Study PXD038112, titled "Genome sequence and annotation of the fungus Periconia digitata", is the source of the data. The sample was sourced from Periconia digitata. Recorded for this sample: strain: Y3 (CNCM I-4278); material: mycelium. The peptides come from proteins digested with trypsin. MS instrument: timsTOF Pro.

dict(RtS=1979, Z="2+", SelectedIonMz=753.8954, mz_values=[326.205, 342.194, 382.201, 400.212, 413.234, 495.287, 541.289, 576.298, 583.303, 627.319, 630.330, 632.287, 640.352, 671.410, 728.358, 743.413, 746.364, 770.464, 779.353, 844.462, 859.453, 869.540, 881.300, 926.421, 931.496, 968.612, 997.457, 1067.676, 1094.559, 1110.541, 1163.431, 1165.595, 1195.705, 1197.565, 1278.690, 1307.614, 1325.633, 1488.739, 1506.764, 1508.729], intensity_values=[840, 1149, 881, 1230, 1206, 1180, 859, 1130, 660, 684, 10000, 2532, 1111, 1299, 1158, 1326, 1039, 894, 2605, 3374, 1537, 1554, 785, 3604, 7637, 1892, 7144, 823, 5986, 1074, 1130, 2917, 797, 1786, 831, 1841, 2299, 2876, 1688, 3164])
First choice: VELAYSTIPNFPR (confidence 0.99)
Modifications: none
Molecular formula: C70H107N17O20
Calculated mass: 1505.7878 Da
Mass error: -7.7 ppm
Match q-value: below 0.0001
Organism: Periconia digitata
Order not shown by the fragments: V1-E2, P9-R13
Ions assigned:
630.330,y5
743.413,y6
844.462,y7
931.496,y8
1094.559,y9
1165.595,y10
583.303,y10++
1278.690,y11
342.194,b3
413.234,b4
576.298,b5
746.364,b7-H2O
859.453,b8-H2O